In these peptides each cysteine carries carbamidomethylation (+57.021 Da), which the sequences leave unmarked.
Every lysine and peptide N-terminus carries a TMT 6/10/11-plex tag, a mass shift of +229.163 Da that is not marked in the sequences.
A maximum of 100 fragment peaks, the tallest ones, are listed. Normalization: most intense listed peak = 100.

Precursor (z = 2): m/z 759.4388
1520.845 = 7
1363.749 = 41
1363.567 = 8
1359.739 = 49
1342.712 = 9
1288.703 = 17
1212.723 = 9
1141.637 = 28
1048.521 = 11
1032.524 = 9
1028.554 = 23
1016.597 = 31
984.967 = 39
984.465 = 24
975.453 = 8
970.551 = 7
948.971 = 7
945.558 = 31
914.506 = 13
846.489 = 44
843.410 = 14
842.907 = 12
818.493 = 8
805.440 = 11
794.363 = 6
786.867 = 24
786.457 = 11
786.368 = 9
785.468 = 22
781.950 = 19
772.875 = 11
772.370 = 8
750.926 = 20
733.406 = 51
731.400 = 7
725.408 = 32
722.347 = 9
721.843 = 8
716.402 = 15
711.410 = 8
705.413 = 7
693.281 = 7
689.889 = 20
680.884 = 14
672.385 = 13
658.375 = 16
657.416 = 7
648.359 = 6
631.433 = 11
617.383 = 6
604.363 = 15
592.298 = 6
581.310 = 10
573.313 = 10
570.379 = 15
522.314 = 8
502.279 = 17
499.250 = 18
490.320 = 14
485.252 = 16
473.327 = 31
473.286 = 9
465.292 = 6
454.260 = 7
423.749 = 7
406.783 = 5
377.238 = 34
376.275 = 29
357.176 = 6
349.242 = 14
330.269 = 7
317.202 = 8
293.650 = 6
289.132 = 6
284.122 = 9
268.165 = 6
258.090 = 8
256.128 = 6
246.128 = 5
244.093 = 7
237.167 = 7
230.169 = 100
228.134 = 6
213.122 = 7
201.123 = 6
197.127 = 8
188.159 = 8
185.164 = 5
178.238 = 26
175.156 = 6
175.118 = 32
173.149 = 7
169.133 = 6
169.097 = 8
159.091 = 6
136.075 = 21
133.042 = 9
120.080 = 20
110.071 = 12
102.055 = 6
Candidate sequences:
#1 FLNEIVAPVMR: 99%
Formula: C67[13C]4H117N16[15N]O17S; Precursor mass error: -0.5 ppm; From protein: Prenylcysteine oxidase 1 (PCYOX1, A0ABI7X930); Location: 261-271; Observed mass: 1516.863 Da; Order taken from the database: P8-V9
Ion assignments:
ion	m/z
imm. E	102.06
imm. F	120.08
y1	175.12
intact tag	230.17
internal VAP	268.17
y2-NH3	289.13
a1	349.24
internal LNE	357.18
b1	377.24
y4-NH3	485.25
b2	490.32
y4	502.28
y5	573.31
b3	604.36
y6	672.39
a4	705.41
b4	733.41
prec-NH3^2	750.93
y7	785.47
a5	818.49
b5	846.49
y8	914.51
b6	945.56
b7	1016.60
y9	1028.55
y10	1141.64
b9	1212.72

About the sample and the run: The sample originates from Felis catus. Recorded for this sample: material: kidney cortex. Cleavage enzyme: trypsin. Instrument of acquisition: Orbitrap Fusion Lumos.